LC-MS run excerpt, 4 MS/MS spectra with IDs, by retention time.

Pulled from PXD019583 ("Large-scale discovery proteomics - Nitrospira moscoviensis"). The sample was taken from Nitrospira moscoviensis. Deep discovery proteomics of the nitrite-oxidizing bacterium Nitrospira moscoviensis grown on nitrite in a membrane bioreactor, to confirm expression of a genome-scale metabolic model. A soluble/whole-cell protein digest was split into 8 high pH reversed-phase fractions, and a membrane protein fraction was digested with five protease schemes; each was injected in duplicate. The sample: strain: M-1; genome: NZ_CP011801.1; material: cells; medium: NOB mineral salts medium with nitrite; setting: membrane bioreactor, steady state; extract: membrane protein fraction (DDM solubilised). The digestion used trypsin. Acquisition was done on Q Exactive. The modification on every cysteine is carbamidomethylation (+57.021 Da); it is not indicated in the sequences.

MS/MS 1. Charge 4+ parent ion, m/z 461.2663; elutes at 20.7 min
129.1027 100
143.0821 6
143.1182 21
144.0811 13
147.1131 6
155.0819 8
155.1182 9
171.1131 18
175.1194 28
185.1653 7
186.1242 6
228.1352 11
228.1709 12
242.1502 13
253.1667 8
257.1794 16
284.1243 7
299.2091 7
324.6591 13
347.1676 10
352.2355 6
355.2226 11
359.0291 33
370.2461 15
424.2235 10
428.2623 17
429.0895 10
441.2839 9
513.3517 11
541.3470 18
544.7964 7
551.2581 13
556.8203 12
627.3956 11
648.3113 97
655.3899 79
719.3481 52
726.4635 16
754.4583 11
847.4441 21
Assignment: LRGTLNVAAVKAPGFGDR, near certain
Ions assigned: 648.31: y6 | 655.39: b6 | 719.35: y7 | 175.12: y1 | 143.12: VA-CO internal | 847.44: y8 | 541.35: b5 | 171.11: VA internal | 428.26: b4 | 726.46: a7 | 370.25: AAVK internal | 242.15: VAA internal | 324.66: y6++ | 551.26: y5 | 228.17: VK internal | 228.14: LN internal | 513.35: a5 | 754.46: b7 | 627.40: a6 | 347.17: y3 | 424.22: y8++ | 253.17: b2-NH3 | 155.08: PG internal | 544.80: y11++ | 299.21: AVK internal | 143.08: AA internal

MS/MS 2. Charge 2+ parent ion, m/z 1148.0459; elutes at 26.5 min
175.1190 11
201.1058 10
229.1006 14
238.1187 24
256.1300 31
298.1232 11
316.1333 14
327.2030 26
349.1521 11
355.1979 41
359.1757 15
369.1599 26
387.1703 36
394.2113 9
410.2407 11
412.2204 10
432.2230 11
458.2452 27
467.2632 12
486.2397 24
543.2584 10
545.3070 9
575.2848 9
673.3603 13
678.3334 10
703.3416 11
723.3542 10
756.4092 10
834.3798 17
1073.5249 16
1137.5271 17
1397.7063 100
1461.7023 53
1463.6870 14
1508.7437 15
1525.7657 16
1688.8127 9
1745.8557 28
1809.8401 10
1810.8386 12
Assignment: MPSAVGYQPNLSTEM[Oxidation]GALQER, near certain
Ions assigned: 1397.71: y13-CH4SO | 1461.70: y13 | 355.20: PSAV internal | 387.17: b4 | 256.13: PSA internal | 1745.86: y16-CH4SO | 458.25: a5 | 369.16: b4-H2O | 486.24: b5 | 238.12: PSA-H2O internal | 834.38: b8 | 1137.53: y10 | 1073.52: y20-H2O++ | 1525.77: y14-CH4SO | 359.18: a4 | 229.10: b2 | 316.13: b3 | 673.36: y6 | 1810.84: y16 isotope | 432.22: y3 | 349.15: GYQ internal | 298.12: b3-H2O | 175.12: y1 | 1809.84: y16 | 543.26: b6 | 412.22: PNLS internal | 201.11: a2 | 545.31: y4 | 575.28: PSAVGY internal

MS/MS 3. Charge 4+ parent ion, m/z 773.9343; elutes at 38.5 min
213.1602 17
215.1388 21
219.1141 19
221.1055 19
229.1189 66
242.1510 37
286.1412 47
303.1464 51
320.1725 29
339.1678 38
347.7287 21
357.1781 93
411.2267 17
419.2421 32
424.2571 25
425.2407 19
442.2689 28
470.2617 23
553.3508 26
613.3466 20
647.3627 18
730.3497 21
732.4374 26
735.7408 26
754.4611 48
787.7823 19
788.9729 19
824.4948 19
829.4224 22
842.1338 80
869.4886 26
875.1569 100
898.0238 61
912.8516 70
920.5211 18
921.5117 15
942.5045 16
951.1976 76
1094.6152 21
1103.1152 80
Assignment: AGLDLVYRPPTDFALAQTLLNELHLRR, very likely
Ions assigned: 875.16: y22+++ | 357.18: b4 | 842.13: y21+++ | 1103.12: y19++ | 951.20: y24+++ | 912.85: y23+++ | 229.12: LD internal | 898.02: y15++ | 286.14: GLD internal | 339.17: b4-H2O | 242.15: b3 | 419.24: VYR internal | 320.17: YR internal | 442.27: a5 | 735.74: y19+++ | 470.26: b5 | 347.73: y5++ | 215.14: TL internal | 219.11: FA internal | 787.78: y20+++ | 788.97: y13++ | 824.49: y14++ | 213.16: LV internal | 921.51: b25+++

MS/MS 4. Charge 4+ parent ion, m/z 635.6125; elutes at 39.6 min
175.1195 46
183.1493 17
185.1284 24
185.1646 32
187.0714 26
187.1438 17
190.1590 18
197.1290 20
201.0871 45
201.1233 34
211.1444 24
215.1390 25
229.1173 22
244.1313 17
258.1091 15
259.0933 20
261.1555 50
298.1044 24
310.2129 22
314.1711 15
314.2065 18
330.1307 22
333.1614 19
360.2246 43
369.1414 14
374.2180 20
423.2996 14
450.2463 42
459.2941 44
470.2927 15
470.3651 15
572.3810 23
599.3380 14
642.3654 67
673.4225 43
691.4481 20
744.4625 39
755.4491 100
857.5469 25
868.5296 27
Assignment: M[Oxidation]GKPLVIIAEEVEGEALATLVVNK, very likely
Ions assigned: 755.45: b7 | 642.37: b6 | 261.16: y2 | 201.09: AE internal | 459.29: y4 | 360.22: y3 | 673.42: y6 | 744.46: y7 | 201.12: EV-CO internal | 868.53: b8 | 187.07: EG internal | 857.55: y8 | 215.14: TL internal | 185.13: IA internal | 211.14: PL internal | 572.38: y5 | 229.12: EV internal | 310.21: PLV internal | 330.13: AEE internal | 197.13: TL-H2O internal | 259.09: EE internal | 691.45: b7-CH4SO | 333.16: b3 | 314.21: TLV internal | 183.15: PL-CO internal | 187.14: TL-CO internal | 244.13: y2-NH3 | 314.17: IAE internal | 258.11: GEA internal | 470.29: b9++ | 599.34: b11++ | 423.30: PLVI internal